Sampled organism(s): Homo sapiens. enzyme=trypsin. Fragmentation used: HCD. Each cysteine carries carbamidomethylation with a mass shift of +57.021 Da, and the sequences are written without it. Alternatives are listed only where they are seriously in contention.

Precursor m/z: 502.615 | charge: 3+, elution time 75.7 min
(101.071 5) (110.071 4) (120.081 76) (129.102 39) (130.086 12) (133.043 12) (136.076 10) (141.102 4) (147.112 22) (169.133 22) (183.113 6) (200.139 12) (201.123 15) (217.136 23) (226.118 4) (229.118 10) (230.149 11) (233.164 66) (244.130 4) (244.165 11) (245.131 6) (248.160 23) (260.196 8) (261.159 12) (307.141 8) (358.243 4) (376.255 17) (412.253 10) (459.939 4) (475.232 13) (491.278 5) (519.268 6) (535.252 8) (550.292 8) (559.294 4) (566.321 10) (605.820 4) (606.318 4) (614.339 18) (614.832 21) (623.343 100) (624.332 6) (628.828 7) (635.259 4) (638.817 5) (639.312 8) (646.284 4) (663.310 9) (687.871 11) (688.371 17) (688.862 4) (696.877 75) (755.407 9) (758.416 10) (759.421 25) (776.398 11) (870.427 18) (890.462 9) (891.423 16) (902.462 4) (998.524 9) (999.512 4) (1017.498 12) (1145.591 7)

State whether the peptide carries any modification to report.
The answer is no.

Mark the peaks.
mz,ion
120.081,immonium F
129.102,y1-H2O
130.086,y1-NH3
147.112,y1
201.123,int(ID-CO)
229.118,int(ID)
230.149,y2-H2O
233.164,a2
244.130,int(DK)
248.160,y2
261.159,b2
358.243,y3-H2O
376.255,y3
491.278,y4
566.321,y9²⁺
614.339,y10-H2O²⁺
614.832,y10-NH3²⁺
623.343,y10²⁺
687.871,y11-H2O²⁺
688.371,y11-H2O²⁺+i
696.877,y11²⁺
998.524,b8-NH3

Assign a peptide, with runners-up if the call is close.
LFNEERLIDKTK
P(correct): 99%